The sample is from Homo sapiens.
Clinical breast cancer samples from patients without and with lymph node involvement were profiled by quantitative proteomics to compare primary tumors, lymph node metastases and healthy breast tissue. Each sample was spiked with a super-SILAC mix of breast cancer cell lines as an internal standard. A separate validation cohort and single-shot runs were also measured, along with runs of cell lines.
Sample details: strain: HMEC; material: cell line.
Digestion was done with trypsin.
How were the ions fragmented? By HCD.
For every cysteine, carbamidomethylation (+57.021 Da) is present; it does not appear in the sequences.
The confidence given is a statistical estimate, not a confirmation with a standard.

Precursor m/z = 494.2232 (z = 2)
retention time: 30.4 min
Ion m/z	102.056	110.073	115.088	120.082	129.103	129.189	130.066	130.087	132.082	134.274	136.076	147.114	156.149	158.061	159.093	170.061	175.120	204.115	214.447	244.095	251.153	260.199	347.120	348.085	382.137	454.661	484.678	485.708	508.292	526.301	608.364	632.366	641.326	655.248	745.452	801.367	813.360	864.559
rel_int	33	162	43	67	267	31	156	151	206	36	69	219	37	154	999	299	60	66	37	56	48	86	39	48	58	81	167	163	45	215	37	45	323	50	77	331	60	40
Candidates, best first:
  WCN[Deamidated]EHLK, probability 99%
Elemental formula: C43H62N12O13S; Calculated mass: 986.4280 Da; Share of listed intensity explained: 62%; Bond coverage: 5 of 6; Residues whose order the peaks leave open: E4-H5
Peak identities: imm E (102.056), imm H (110.073), y1-H2O (129.103), y1-NH3 (130.087), y1 (147.114), imm W (159.093), int. HL (251.153), y2 (260.199), b2 (347.120), int. N[Deamidated]EH (382.137), p-NH3++ (485.708), y4-H2O (508.292), y4 (526.301), y5 (641.326), y6 (801.367)